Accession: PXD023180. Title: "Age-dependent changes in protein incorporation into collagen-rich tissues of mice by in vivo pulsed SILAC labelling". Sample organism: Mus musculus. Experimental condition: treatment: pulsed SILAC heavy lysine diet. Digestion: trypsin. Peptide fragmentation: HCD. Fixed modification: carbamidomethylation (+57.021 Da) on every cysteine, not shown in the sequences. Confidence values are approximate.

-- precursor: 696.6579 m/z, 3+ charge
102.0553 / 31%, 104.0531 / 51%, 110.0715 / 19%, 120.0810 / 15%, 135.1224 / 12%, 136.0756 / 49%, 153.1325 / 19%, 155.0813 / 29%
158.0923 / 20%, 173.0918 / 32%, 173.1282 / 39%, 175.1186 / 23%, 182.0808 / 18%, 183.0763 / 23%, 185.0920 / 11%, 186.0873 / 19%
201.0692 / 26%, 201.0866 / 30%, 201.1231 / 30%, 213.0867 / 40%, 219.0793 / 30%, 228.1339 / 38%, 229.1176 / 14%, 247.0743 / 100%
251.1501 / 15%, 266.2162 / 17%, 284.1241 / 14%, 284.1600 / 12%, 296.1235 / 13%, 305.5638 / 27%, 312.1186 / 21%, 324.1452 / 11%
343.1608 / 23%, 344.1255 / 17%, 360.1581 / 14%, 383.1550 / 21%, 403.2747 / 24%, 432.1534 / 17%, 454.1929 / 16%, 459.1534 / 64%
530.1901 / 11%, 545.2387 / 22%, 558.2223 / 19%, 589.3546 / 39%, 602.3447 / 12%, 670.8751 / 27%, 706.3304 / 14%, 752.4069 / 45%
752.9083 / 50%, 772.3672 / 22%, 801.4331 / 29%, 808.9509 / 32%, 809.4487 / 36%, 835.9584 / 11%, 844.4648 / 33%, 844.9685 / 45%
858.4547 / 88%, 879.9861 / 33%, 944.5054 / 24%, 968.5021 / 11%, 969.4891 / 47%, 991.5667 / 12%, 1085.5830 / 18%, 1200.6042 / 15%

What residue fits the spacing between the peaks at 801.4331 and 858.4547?
The residue mass of glycine (G) is 57.0215, which matches the gap of 57.0216.

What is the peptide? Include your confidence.
#1 MDINAPDMDVQGPDWHLK(+6.02), 0.99

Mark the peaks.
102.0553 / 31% unassigned, 104.0531 / 51% imm. M, 110.0715 / 19% imm. H, 120.0810 / 15% unassigned, 135.1224 / 12% y1-H2O, 136.0756 / 49% unassigned, 153.1325 / 19% y1, 155.0813 / 29% unassigned
158.0923 / 20% unassigned, 173.0918 / 32% unassigned, 173.1282 / 39% unassigned, 175.1186 / 23% unassigned, 182.0808 / 18% unassigned, 183.0763 / 23% unassigned, 185.0920 / 11% unassigned, 186.0873 / 19% unassigned
201.0692 / 26% unassigned, 201.0866 / 30% unassigned, 201.1231 / 30% unassigned, 213.0867 / 40% unassigned, 219.0793 / 30% a2, 228.1339 / 38% unassigned, 229.1176 / 14% unassigned, 247.0743 / 100% b2
251.1501 / 15% unassigned, 266.2162 / 17% y2, 284.1241 / 14% int(APD), 284.1600 / 12% unassigned, 296.1235 / 13% unassigned, 305.5638 / 27% unassigned, 312.1186 / 21% unassigned, 324.1452 / 11% unassigned
343.1608 / 23% int(DIN), 344.1255 / 17% int(PDM), 360.1581 / 14% b3, 383.1550 / 21% unassigned, 403.2747 / 24% y3, 432.1534 / 17% unassigned, 454.1929 / 16% unassigned, 459.1534 / 64% int(PDMD)
530.1901 / 11% unassigned, 545.2387 / 22% b5, 558.2223 / 19% int(PDMDV), 589.3546 / 39% y4, 602.3447 / 12% unassigned, 670.8751 / 27% unassigned, 706.3304 / 14% unassigned, 752.4069 / 45% unassigned
752.9083 / 50% unassigned, 772.3672 / 22% y13++, 801.4331 / 29% y6, 808.9509 / 32% unassigned, 809.4487 / 36% unassigned, 835.9584 / 11% unassigned, 844.4648 / 33% unassigned, 844.9685 / 45% unassigned
858.4547 / 88% y7, 879.9861 / 33% unassigned, 944.5054 / 24% unassigned, 968.5021 / 11% y8-H2O, 969.4891 / 47% y8-NH3, 991.5667 / 12% unassigned, 1085.5830 / 18% y9, 1200.6042 / 15% y10

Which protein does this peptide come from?
AHNAK nucleoprotein (Ahnak, E9Q616), residues 1359 to 1376.

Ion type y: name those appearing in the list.
y1, y2, y3, y4, y6, y7, y9, y10 and y13.